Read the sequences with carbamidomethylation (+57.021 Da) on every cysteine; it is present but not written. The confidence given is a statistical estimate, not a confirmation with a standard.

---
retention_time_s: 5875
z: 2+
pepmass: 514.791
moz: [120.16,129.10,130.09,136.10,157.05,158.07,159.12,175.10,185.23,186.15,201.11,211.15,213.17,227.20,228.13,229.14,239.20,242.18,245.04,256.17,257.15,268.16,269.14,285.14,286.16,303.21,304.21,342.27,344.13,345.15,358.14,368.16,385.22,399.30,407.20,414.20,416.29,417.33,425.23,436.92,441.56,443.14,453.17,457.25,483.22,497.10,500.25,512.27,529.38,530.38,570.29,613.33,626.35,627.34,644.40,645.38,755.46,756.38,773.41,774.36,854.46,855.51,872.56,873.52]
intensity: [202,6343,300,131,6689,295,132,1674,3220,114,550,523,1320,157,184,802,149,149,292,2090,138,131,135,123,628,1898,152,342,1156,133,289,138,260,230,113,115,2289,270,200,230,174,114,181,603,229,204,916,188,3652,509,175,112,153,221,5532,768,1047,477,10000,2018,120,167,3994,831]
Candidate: [+43.0058]-LVEDLIQR (confidence 0.85)
Modifications: carbamylation on the N-terminus
Molecular formula: C44H77N13O15
Matched intensity: 78%
Bonds covered: 7 of 7
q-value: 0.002
Ions assigned: 129.10: a1, 157.05: b1, 175.10: y1, 256.17: b2, 286.16: y2-NH3, 303.21: y2, 385.22: b3, 399.30: y3-NH3, 416.29: y3, 417.33: y3 isotope, 436.92: y7++, 483.22: b4-NH3, 500.25: b4, 529.38: y4, 530.38: y4 isotope, 627.34: y5-NH3, 644.40: y5, 645.38: y5 isotope, 755.46: y6-H2O, 773.41: y6, 774.36: y6 isotope, 872.56: y7, 873.52: y7 isotope

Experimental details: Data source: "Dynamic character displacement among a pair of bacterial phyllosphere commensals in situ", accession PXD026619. Species in the dataset: Rhizobium sp. Leaf68 and Sphingomonas sp. Leaf257. Digest: trypsin. Mass spectrometer Orbitrap Fusion, fragmentation HCD. Fragment tolerance: 0.5 m/z.